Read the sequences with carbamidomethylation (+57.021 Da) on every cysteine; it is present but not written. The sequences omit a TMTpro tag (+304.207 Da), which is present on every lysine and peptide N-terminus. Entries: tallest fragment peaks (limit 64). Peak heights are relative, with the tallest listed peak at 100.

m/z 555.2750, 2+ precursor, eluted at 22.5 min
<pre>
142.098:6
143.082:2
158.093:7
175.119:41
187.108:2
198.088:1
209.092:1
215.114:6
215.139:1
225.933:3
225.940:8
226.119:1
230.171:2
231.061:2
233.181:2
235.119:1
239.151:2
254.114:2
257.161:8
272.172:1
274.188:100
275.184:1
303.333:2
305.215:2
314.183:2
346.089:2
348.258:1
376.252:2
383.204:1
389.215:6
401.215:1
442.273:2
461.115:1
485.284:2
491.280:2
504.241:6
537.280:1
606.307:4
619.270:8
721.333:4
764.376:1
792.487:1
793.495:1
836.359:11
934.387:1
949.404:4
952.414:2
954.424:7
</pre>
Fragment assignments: 158.093 is y(1)-NH3, 175.119 is y(1), 231.061 is int DD, 257.161 is y(2)-NH3, 274.188 is y(2), 305.215 is whole tag, 346.089 is int DDD, 348.258 is a(1), 376.252 is b(1), 389.215 is y(3), 461.115 is int DDDD, 491.280 is b(2), 504.241 is y(4), 606.307 is b(3), 619.270 is y(5), 721.333 is b(4), 836.359 is b(5)
Potential peptides:
1. ADDDDVR (confidence 98%)
Molecular formula: C38[13C]7H73N11[15N]2O19; Monoisotopic mass: 1108.5321 Da; Precursor error: +3.0 ppm; Explained intensity: 74%; Bonds covered: 6 of 6; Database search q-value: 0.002; Observed mass: 1108.535 Da; Residues the ladder does not order: none

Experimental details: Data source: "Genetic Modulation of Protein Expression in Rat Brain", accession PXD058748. The analysed material came from Rattus norvegicus. Recorded for this sample: material: whole brain. Proteolysis was carried out with trypsin. Which instrument and fragmentation? Orbitrap Fusion and HCD.